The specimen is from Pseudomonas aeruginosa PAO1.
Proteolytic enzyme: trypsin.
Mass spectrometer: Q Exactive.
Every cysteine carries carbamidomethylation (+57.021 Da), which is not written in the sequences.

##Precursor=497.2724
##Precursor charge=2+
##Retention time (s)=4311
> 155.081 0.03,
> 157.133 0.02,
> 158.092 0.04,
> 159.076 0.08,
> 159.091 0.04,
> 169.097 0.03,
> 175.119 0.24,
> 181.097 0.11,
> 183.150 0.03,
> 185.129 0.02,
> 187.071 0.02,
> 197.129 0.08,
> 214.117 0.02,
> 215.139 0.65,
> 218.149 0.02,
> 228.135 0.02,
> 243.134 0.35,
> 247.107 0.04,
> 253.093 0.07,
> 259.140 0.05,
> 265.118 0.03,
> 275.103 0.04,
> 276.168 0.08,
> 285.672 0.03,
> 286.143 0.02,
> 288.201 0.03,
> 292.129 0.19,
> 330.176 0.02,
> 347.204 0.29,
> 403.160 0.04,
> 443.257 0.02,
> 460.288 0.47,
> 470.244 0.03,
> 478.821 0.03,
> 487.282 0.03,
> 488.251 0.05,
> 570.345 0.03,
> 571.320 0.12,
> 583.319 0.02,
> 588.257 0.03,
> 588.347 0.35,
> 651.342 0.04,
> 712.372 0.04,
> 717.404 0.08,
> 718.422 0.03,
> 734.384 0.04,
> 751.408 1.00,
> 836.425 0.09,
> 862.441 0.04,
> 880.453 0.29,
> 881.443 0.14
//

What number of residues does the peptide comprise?
Its length is 8 residues.

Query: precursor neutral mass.
992.530 Da, calculated as (m/z − 1.00728) × 2.

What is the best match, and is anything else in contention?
{"LEYQLATR": 0.99}

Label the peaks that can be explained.
y6 (751.408); a2 (215.139); y4 (460.288); y5 (588.347); b2 (243.134); y7 (880.453); y3 (347.204); y1 (175.119); int YQ (292.129); y5-NH3 (571.320); y2 (276.168); y2-NH3 (259.140); y1-NH3 (158.092); y7-H2O (862.441); y6-NH3 (734.384); y5-H2O^2+ (285.672); y3-NH3 (330.176); y4-NH3 (443.257); int LA-CO (157.133); int LA (185.129)

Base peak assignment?
Peak m/z 751.408 -> y6: the last 6 residues (YQLATR), charge 1+.

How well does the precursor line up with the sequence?
The expected m/z is 497.2718, making the error +1.2 ppm.

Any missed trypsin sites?
There are none.